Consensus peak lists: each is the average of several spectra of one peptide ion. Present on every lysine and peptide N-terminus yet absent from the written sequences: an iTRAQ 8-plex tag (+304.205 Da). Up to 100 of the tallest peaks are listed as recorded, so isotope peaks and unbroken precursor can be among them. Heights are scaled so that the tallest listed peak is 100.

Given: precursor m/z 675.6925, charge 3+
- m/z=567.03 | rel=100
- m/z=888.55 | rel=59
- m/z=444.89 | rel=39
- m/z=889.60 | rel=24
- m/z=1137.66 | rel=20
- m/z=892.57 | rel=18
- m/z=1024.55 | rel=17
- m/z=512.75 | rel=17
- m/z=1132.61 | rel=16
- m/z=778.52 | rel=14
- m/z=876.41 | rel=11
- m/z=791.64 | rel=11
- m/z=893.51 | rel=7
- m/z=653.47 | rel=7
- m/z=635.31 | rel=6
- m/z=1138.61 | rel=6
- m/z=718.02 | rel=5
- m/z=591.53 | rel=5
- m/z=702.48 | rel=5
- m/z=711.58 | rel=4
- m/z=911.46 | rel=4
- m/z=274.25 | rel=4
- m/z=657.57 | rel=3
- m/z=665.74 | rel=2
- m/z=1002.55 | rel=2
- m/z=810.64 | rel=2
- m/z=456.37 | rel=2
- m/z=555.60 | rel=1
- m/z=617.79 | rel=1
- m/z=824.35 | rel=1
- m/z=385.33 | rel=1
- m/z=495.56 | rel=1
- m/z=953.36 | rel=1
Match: GESMDSLLPEAFAVVR
Conf.: 90%
PTMs: only the fixed ones | Theoretical neutral mass: 2024.0555 Da | Share of listed intensity explained: 54% | Bonds covered: 5 of 15 | Organism: Arabidopsis thaliana | Residues whose order the peaks leave open: G1-S6, P9-A11, F12-V14, V15-R16
Peak identities:
ion	m/z
y2	274.25
y5	591.53
y8	888.55
y8²⁺	444.89
b6	911.46
b7	1024.55
b7²⁺	512.75
b8	1137.66
b11²⁺	718.02
b14²⁺	876.41
b12²⁺ or y7	791.64
y8 isotope	889.60
b8 isotope	1138.61

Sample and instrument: Sampled organism(s): Arabidopsis thaliana. MS2 fragmentation method: CID. MS2 resolution: low (0.5 m/z tolerance).